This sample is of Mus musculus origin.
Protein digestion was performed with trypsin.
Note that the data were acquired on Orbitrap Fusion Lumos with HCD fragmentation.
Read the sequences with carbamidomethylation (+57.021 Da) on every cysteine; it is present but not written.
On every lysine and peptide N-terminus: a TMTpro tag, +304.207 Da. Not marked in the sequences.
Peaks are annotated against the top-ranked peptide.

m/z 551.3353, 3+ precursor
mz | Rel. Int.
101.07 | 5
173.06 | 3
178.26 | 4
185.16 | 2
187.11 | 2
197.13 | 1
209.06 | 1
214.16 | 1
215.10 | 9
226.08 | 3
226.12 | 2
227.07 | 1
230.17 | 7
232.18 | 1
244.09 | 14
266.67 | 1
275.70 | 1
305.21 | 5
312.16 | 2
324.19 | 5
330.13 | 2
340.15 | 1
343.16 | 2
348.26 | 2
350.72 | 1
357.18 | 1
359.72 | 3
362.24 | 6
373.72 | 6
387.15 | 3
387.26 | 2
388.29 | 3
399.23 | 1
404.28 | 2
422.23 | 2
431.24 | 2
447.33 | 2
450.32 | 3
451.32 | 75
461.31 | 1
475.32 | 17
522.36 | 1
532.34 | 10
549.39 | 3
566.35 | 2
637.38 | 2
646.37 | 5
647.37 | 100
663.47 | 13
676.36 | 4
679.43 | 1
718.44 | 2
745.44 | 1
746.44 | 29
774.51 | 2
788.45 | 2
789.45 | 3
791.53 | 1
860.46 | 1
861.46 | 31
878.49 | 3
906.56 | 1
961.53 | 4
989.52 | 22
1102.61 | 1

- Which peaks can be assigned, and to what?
  y1 +K: 451.32
y2^2+ +V: 275.70
y3 +L: 663.47
y4 +Q: 791.53
y5 +D: 906.56
b1 +G: 362.24
b2 +L: 475.32
b3 +G: 532.34
b4 +D: 647.37
b5 +V: 746.44
b6 +D: 861.46
b7 +Q: 989.52
b8 +L: 1102.61
y4-NH3: 774.51
a2: 447.33
a5: 718.44
a7: 961.53
int GD: 173.06
int DV-CO: 187.11
int DV: 215.10
int DQ: 244.09
int DVD: 330.13
int VDQ: 343.16
int DQL: 357.18
int GDVD: 387.15
imm(Q): 101.07
cleaved tag: 305.21

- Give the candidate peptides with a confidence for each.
  GLGDVDQLVK [very strong]

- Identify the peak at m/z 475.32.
  The peak at m/z 475.32 comes from b2, that is, the first 2 residues (GL), charge 1+.

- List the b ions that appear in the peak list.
  b1, b2, b3, b4, b5, b6, b7 and b8.